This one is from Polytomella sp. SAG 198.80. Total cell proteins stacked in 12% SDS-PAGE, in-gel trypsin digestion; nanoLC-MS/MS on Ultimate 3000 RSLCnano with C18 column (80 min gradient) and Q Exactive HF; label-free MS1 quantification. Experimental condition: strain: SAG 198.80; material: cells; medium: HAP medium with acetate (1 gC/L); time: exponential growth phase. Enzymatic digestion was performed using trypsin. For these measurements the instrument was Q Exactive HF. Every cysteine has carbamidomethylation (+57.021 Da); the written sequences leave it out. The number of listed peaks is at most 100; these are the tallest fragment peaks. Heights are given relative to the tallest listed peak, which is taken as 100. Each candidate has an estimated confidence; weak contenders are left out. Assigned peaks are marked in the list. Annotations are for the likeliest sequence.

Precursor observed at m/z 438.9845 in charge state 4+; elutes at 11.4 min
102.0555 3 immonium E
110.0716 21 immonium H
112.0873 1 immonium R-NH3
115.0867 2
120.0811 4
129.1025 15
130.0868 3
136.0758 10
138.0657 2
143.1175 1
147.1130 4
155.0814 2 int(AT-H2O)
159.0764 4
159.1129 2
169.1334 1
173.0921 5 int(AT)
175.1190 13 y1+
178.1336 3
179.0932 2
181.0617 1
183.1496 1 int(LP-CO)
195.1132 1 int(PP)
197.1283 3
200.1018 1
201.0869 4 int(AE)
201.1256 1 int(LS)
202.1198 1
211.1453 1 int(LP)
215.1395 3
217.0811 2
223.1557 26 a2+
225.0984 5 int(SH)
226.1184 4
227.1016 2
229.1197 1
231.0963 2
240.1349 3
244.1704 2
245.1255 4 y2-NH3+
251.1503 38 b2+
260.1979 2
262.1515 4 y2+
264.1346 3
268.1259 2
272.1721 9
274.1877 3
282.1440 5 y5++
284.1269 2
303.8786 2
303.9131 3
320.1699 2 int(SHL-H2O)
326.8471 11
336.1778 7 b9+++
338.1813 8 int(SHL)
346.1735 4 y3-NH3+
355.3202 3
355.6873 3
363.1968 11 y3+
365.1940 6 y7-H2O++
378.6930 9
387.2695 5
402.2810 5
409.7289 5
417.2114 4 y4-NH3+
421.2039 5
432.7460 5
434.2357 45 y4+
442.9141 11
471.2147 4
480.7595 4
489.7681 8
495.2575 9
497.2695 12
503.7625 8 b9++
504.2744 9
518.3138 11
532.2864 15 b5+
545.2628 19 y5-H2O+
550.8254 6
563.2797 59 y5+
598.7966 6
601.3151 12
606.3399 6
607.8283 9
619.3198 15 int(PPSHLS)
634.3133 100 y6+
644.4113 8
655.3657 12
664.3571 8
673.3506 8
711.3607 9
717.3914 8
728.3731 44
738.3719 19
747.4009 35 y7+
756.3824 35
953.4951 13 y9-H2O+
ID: HLPPSHLSHLAEATSR
Confidence in the match: confident, 98%
Modified residues: none
Theoretical neutral mass: 1751.9067 Da
Error: +1.2 ppm
Backbone bonds with an ion: 9 of 15
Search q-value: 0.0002
Protein match: Uncharacterized protein (PPAR00522_LOCUS21450, A0A7S0VSX0)
Measured neutral mass: 1751.909 Da